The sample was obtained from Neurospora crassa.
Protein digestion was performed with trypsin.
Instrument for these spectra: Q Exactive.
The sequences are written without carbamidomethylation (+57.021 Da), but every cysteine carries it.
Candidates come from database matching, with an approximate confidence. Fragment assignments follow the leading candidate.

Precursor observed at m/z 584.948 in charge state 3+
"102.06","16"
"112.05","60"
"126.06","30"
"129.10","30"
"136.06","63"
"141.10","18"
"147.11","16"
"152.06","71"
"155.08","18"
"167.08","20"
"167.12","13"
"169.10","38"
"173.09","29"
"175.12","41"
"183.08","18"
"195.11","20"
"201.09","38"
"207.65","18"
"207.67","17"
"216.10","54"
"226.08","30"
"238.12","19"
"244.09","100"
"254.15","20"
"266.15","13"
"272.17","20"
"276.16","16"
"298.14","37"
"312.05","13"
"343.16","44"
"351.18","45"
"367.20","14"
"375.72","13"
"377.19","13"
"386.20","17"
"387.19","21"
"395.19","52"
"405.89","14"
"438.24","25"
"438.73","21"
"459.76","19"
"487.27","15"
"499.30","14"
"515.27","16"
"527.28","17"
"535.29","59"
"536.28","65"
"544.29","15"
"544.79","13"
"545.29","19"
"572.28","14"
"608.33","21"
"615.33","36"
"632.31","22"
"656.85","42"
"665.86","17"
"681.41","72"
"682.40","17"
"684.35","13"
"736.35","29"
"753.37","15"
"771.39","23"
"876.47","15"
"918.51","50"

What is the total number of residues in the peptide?
Residues: 16.

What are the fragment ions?
ion	m/z
imm(E)	102.06
y1	175.12
a2	216.10
b2-18	226.08
b2	244.09
internal PPA	266.15
y2	272.17
internal PAE	298.14
b3	343.16
y7-98^2	375.72
internal PPAE	395.19
y9-98^2	459.76
y12-98^2	608.33
y13-98^2	656.85
y6	681.41
y9-98	918.51

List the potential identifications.
NEVPPAEPAS[Phospho]PPSKPR (0.99)

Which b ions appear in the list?
b2 and b3.

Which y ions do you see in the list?
y1, y2 and y6.